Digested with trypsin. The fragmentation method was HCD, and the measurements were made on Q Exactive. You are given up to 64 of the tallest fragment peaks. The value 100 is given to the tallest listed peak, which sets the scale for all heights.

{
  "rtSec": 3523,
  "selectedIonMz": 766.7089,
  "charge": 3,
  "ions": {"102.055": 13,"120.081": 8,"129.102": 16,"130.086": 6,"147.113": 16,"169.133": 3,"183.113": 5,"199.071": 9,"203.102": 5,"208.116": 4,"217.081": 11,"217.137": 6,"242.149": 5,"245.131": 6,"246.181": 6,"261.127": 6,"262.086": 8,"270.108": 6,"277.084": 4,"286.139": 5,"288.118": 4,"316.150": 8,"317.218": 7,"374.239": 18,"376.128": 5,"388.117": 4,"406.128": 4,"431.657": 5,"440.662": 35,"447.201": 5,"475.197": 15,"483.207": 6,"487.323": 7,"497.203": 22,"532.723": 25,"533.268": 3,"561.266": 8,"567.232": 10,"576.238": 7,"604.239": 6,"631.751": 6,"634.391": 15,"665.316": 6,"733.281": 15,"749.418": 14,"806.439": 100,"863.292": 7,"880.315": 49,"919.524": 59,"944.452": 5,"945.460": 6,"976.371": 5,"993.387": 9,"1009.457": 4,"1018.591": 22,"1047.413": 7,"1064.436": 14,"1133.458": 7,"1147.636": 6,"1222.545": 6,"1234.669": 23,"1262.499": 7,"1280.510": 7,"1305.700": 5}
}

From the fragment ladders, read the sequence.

Neutral mass 2297.105 Da (precursor m/z 766.7089, 3+).

y ions: C-terminus first, starting mass water plus a proton (19.018):
y1 147.113: +128.095 = K
y2 246.181: +99.068 = V
y3 317.218: +71.037 = A
y4 374.239: +57.021 = G
y5 487.323: +113.084 = L/I
y6 634.391: +147.068 = F
y7 749.418: +115.027 = D
y8 806.439: +57.021 = G
y9 919.524: +113.085 = L/I
y10 1018.591: +99.067 = V
y11 1147.636: +129.045 = E
y12 1234.669: +87.033 = S
y13 1305.700: +71.031 = A
From the final y ion to the whole peptide (MH+): 992.41 = a stretch that the mass alone does not identify

b ladder (N-terminus first), start = proton (1.007):
b2 262.086: +261.079 = maybe C(+57.02) + T, or M(+15.99) + N; order not shown
b3 376.128: +114.042 = N
b4 475.197: +99.069 = V
b5 604.239: +129.042 = E
b6 733.281: +129.042 = E
b7 880.315: +147.034 = M(+15.99)
b9 1064.436: +184.121 = maybe A + L/I; order not shown
b11 1280.510: +216.074 = maybe D + T, or E + S; order not shown

From b 880.315, y 1305.700 and the neutral mass: 113.10 = L/I

So far the sequence reads (261.079 Da)NVEEM[Oxidation]LASEVLGDFLGAVK, with masses in place of the unread parts. L = Leu or Ile.

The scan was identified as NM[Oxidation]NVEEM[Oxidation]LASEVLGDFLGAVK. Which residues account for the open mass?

Gap 261.079 -> NM[Oxidation] (261.078)
Calculated mass 2297.092 Da; observed 2297.105 Da.

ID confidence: 0.99
Peak labels: 147.113 y1, 246.181 y2, 317.218 y3, 374.239 y4, 487.323 y5, 634.391 y6, 749.418 y7, 806.439 y8, 919.524 y9, 1018.591 y10, 1147.636 y11, 1234.669 y12, 1305.700 y13, 262.086 b2, 376.128 b3, 475.197 b4, 604.239 b5, 733.281 b6, 880.315 b7, 1064.436 b9, 1280.510 b11, 129.102 y1-H2O, 130.086 y1-NH3, 863.292 b7-NH3, 976.371 b8-NH3, 1047.413 b9-NH3, 1133.458 b10-H2O, 1262.499 b11-H2O, 447.201 a4, 199.071 internal-SE-H2O, 217.081 internal-SE, 242.149 internal-LGA, 261.127 internal-M[Oxidation]L, 270.108 internal-ASE-H2O, 277.084 internal-EM[Oxidation], 286.139 internal-LGD, 288.118 internal-ASE, 316.150 internal-SEV, 388.117 internal-EEM[Oxidation]-H2O, 406.128 internal-EEM[Oxidation], 102.055 immonium E, 120.081 immonium F